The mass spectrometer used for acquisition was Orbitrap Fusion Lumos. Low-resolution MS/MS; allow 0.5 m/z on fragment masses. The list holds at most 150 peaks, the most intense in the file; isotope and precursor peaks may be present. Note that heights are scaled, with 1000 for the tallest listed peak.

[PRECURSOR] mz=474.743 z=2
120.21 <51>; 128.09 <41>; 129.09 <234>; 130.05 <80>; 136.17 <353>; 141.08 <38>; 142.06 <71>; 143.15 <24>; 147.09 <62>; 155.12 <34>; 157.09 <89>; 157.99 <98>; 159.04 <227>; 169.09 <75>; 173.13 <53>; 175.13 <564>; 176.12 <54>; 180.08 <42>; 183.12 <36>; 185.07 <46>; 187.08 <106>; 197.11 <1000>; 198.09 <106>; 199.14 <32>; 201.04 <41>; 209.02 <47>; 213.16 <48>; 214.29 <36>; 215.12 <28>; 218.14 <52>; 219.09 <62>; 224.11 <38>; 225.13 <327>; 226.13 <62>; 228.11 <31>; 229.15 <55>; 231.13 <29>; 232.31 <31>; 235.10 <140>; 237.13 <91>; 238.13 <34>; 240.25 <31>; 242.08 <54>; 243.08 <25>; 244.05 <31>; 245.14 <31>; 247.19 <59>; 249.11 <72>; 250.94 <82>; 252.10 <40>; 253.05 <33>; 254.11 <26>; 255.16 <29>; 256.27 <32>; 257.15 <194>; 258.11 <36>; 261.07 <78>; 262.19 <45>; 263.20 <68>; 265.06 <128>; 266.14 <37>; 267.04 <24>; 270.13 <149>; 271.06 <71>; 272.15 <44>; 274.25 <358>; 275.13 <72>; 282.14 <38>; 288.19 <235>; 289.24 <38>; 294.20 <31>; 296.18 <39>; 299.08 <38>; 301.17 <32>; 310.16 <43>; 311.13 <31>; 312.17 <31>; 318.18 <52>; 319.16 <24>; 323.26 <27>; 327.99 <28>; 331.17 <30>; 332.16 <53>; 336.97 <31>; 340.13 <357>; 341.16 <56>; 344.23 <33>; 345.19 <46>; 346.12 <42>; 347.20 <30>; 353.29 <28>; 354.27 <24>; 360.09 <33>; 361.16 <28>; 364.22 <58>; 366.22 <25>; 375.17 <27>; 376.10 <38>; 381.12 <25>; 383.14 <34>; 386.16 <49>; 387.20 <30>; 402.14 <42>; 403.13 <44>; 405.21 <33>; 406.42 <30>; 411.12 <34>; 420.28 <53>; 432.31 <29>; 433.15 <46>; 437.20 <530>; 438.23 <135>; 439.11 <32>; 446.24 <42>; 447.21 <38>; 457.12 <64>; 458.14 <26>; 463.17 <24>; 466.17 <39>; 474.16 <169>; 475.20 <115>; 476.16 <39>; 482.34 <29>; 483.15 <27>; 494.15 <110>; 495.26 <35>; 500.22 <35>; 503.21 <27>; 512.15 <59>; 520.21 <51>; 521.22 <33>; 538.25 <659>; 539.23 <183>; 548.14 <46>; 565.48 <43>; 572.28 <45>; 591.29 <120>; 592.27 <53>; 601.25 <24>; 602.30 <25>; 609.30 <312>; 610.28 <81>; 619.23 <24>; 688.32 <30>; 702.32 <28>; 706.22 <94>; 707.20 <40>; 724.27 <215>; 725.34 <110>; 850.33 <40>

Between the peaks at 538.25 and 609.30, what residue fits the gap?
They sit 71.05 apart, and that matches alanine (A) (residue mass 71.04).

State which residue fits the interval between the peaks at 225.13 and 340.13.
Gap: 115.00 | Match: aspartate (D) | Residue mass: 115.03

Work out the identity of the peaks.
175.13	y1
274.25	y2
437.20	y3
538.25	y4
270.13	y4^2
609.30	y5
724.27	y6
225.13	b2
340.13	b3
411.12	b4
157.09	y1-H2O
157.99	y1-NH3
257.15	y2-NH3
591.29	y5-H2O
494.15	b5-H2O
197.11	a2
136.17	Y immonium
438.23	y3 iso1
539.23	y4 iso1
610.28	y5 iso1
725.34	y6 iso1

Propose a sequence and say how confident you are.
- [Gln->pyro-Glu]-QIDATYVR, probability 99%

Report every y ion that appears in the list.
y1, y2, y3, y4, y5 and y6.

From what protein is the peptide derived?
Protein phosphatase 1 regulatory subunit 7 (Ppp1r7, Q3UM45), residues 353 to 360.